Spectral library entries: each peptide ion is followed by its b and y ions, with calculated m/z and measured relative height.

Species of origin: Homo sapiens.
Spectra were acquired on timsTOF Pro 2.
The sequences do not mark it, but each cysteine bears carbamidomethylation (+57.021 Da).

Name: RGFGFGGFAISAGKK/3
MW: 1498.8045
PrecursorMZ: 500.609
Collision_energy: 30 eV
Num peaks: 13
332.229 13 y3
403.266 44 y4
418.220 82 b4
490.298 50 y5
565.288 23 b5
603.382 48 y6
622.310 12 b6
674.420 57 y7
679.331 100 b7
821.488 20 y8
826.399 70 b8
897.437 56 b9
935.531 34 y10

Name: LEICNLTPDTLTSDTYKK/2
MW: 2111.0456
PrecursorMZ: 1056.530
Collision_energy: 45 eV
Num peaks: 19
275.208 35 y2
356.218 44 b3
438.271 25 y3
516.249 8 b4
539.319 37 y4
630.292 55 b5
654.346 9 y5
741.378 41 y6
743.376 38 b6
842.425 41 y7
844.423 23 b7
1056.503 100 b9
1056.557 59 y9
1268.637 45 y11
1270.635 33 b11
1369.685 38 y12
1371.682 8 b12
1482.769 8 y13
1596.812 21 y14

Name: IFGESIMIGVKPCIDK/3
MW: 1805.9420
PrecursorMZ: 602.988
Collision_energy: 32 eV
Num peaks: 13
262.140 35 y2
375.224 61 y3
447.224 12 b4
534.256 87 b5
580.812 24 y10^2
632.307 100 y5
680.870 10 y12^2
760.402 10 y6
859.471 23 y7
916.492 56 y8
1029.576 42 y9
1160.617 63 y10
1360.733 24 y12

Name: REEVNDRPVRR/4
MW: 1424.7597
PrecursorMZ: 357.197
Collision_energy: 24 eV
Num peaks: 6
286.151 77 b2
331.220 45 y2
342.225 94 y5^2
415.194 97 b3
514.262 35 b4
527.341 100 y4

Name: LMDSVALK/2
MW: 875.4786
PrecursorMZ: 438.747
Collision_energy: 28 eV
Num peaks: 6
331.234 100 y3
360.159 37 b3
430.302 52 y4
517.334 13 y5
632.361 90 y6
763.402 36 y7

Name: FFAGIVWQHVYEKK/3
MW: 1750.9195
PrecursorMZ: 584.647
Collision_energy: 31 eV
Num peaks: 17
275.208 10 y2
295.144 30 b2
404.250 56 y3
423.203 36 b4
559.293 59 y8^2
567.314 52 y4
608.827 36 y9^2
665.369 25 y10^2
666.382 54 y5
693.880 25 y11^2
729.399 56 y12^2
802.933 53 y13^2
803.414 100 b13^2
803.441 12 y6
931.500 25 y7
1117.579 21 y8
1216.647 41 y9

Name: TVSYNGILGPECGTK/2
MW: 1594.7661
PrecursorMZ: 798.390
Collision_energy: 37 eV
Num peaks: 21
201.123 22 b2
288.155 29 b3
305.182 19 y3
451.219 12 b4
465.213 38 y4
565.262 8 b5
594.255 8 y5
622.283 12 b6
691.308 46 y6
735.367 11 b7
748.329 96 y7
848.451 11 b8
861.413 100 y8
905.473 2 b9
974.498 20 y9
1002.525 2 b10
1031.519 26 y10
1145.562 35 y11
1291.599 12 b12
1308.625 12 y12
1395.657 25 y13

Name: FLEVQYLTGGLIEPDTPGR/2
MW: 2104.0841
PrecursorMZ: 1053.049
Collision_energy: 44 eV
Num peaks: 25
261.160 35 b2
329.193 73 y3
390.202 49 b3
430.241 54 y4
489.271 78 b4
545.268 42 y5
617.329 37 b5
642.321 100 y6
771.363 27 y7
780.393 58 b6
884.447 54 y8
893.477 37 b7
994.524 49 b8
997.531 44 y9
1051.546 32 b9
1054.553 28 y10
1108.567 13 b10
1111.574 30 y11
1212.622 51 y12
1221.651 32 b11
1325.706 65 y13
1334.735 14 b12
1463.778 39 b13
1488.769 30 y14
1616.828 25 y15

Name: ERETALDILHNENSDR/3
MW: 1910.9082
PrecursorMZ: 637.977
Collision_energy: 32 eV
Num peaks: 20
290.146 13 y2
377.178 16 y3
436.186 100 y7^2
491.221 5 y4
492.728 44 y8^2
549.270 26 y9^2
587.278 14 b5
589.812 38 b10^2
620.263 14 y5
646.833 37 b11^2
663.326 38 y11^2
700.362 15 b6
734.306 51 y6
815.389 23 b7
869.406 6 b15^2
871.365 10 y7
928.473 27 b8
984.449 18 y8
1041.557 24 b9
1097.533 31 y9